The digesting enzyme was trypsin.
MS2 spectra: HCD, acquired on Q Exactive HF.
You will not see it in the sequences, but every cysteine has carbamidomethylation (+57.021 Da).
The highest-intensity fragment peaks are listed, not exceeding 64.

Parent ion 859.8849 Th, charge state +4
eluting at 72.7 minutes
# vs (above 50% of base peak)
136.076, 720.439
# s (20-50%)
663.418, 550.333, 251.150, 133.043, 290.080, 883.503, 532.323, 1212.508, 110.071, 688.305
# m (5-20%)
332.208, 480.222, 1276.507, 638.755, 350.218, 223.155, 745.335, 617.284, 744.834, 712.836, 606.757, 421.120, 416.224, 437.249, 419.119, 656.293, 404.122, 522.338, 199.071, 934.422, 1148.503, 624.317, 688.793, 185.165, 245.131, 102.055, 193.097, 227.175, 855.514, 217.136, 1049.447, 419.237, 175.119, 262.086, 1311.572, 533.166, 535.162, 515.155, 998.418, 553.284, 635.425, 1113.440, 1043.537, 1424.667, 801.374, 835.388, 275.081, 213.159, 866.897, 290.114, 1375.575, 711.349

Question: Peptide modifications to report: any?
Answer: Yes, this peptide carries oxidation on M22 and oxidation on M27.

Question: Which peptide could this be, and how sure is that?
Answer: HLVSLIGYCEENCEMILVYDYM[+15.9949]AHGTM[+15.9949]R (prob. 99%)

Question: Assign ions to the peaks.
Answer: y1+ at 175.119; y4+ at 480.222; y5+ at 617.284; y8+ at 998.418; y9+ at 1113.440; y10+ at 1276.507; y10++ at 638.755; y11+ at 1375.575; y12++ at 744.834; y13++ at 801.374; y14++ at 866.897; b2+ at 251.150; b3+ at 350.218; b4+ at 437.249; b5+ at 550.333; b6+ at 663.418; b7+ at 720.439; b8+ at 883.503; b9+ at 1043.537; y4-CH4SO+ at 416.224; y5-CH4SO+ at 553.284; y6-CH4SO+ at 624.317; y8-CH4SO+ at 934.422; y9-CH4SO+ at 1049.447; y10-CH4SO+ at 1212.508; y10-CH4SO++ at 606.757; y11-CH4SO+ at 1311.572; y12-CH4SO+ at 1424.667; y12-CH4SO++ at 712.836; b4-H2O+ at 419.237; b5-H2O+ at 532.323; a2+ at 223.155; a5+ at 522.338; a6+ at 635.425; a8+ at 855.514; internal LV-CO at 185.165; internal LV at 213.159; internal MI-CO at 217.136; internal LI at 227.175; internal MI at 245.131; internal CE-CO at 262.086; internal NC at 275.081; internal CE at 290.080; internal ENC at 404.122; internal CEM at 421.120; internal CEEN at 533.166; internal NCEM at 535.162; imm(E) at 102.055; imm(H) at 110.071; imm(C(cam)) at 133.043; imm(Y) at 136.076; y12++ 13C at 745.335

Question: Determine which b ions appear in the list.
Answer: b2, b3, b4, b5, b6, b7, b8 and b9.